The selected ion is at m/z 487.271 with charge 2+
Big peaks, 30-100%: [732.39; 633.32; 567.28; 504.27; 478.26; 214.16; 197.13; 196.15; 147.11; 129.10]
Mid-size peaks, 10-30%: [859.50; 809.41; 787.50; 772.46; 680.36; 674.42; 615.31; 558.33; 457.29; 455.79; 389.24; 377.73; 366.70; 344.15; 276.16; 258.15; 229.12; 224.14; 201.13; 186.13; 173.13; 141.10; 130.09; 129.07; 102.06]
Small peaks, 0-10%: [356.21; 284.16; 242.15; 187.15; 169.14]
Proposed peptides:
  QIVEDLEK: secure
Mods: none; Matched intensity: 66%; Cleavages seen: 6 of 7; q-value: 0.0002; Organism: Carnobacterium divergens
Peak labels: 478.26 [prec-H2O^2+], 732.39 [y6], 633.32 [y5], 147.11 [y1], 214.16 [a2], 504.27 [y4], 129.10 [y1-H2O], 567.28 [b5-H2O], 389.24 [y3], 130.09 [y1-NH3], 201.13 [internal-VE-CO], 224.14 [b2-H2O], 276.16 [y2], 615.31 [y5-H2O], 366.70 [y6^2+], 229.12 [internal-VE], 344.15 [internal-VED], 809.41 [b7-H2O], 258.15 [y2-H2O], 680.36 [b6-H2O], 102.06 [Imm-E], 242.15 [b2]

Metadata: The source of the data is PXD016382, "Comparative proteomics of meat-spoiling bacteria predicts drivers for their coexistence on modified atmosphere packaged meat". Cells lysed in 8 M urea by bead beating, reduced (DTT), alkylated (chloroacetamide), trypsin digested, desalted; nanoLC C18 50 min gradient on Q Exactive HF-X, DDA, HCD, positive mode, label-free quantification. The sample: material: bacterial cells; medium: meat simulation medium; time: exponential growth phase. Proteolysis was carried out with trypsin. Instrument: Q Exactive HF-X (fragmentation by HCD).